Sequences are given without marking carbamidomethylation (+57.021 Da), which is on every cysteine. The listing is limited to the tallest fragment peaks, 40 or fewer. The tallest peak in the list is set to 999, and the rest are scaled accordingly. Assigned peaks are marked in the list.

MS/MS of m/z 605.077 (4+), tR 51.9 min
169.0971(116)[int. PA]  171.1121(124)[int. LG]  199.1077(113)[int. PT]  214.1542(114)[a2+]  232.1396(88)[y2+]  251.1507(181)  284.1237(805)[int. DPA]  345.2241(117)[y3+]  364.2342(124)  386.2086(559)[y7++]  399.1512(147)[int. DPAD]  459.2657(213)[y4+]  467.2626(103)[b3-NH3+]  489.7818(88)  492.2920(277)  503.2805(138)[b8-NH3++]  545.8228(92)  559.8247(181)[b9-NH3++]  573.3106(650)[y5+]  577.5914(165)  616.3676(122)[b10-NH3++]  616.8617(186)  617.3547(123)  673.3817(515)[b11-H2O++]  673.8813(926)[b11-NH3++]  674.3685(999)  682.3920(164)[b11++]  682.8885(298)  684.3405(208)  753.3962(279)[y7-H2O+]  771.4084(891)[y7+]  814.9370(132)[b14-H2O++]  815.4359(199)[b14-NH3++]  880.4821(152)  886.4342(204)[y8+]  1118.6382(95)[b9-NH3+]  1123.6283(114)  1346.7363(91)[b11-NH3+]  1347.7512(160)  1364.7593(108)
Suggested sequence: QLK[GG]GDRPIILDPADPTNNLGR
ID confidence: 0.90
Could also be: nothing close
Molecular formula: C103H173N33O34; Theoretical neutral mass: 2416.2823 Da; Share of listed intensity explained: 68%; Backbone bonds with an ion: 7 of 20; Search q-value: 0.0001; From protein: 2'-5'-oligoadenylate synthase-like protein 2 (Oasl2, Q9Z2F2); Protein's organism: Mus musculus; Observed mass: 2416.279 Da

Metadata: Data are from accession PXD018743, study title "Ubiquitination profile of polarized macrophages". The biological material was derived from Mus musculus. The protease here was trypsin. How were the spectra acquired? On Q Exactive, using HCD.